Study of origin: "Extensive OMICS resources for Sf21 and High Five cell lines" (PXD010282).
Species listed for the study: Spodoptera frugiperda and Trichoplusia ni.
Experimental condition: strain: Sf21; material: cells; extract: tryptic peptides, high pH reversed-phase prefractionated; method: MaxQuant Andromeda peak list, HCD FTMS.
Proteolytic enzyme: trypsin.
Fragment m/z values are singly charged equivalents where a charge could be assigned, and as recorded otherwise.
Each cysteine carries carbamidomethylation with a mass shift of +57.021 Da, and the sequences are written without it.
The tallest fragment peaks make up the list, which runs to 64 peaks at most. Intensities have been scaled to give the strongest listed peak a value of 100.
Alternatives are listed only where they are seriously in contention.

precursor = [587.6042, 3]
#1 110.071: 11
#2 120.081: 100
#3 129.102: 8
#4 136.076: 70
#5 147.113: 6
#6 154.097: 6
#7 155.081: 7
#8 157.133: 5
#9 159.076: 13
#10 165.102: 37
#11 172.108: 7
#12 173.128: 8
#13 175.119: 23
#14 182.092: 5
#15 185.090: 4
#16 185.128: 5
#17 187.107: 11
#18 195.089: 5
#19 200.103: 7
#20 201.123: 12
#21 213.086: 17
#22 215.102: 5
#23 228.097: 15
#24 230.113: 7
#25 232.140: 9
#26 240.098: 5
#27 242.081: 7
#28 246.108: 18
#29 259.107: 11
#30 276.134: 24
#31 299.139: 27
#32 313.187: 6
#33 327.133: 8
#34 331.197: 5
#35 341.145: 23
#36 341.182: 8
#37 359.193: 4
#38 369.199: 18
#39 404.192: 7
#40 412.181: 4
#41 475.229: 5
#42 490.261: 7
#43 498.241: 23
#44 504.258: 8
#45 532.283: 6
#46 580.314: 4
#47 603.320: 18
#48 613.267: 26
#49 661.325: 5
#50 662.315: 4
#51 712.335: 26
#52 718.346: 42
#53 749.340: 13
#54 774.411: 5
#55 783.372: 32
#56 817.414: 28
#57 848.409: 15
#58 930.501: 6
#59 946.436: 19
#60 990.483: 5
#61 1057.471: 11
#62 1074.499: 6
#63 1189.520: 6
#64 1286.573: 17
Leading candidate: FQQAPDQYAVDEHGR (high)
Cleavages seen: 13 of 14
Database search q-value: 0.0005
Measured neutral mass: 1759.791 Da
Assignments:
110.071  immonium H
120.081  immonium F
136.076  immonium Y
172.108  int. QA-CO
175.119  y1
185.090  int. PD-CO
187.107  int. VD-CO
195.089  int. HG
200.103  int. QA
213.086  int. PD
215.102  int. VD
232.140  y2
259.107  b2-NH3
276.134  b2
341.145  int. PDQ
369.199  y3
404.192  b3
412.181  int. QAPD
475.229  b4
498.241  y4
613.267  y5
712.335  y6
783.372  y7
946.436  y8
1057.471  y9-NH3
1074.499  y9
1189.520  y10
1286.573  y11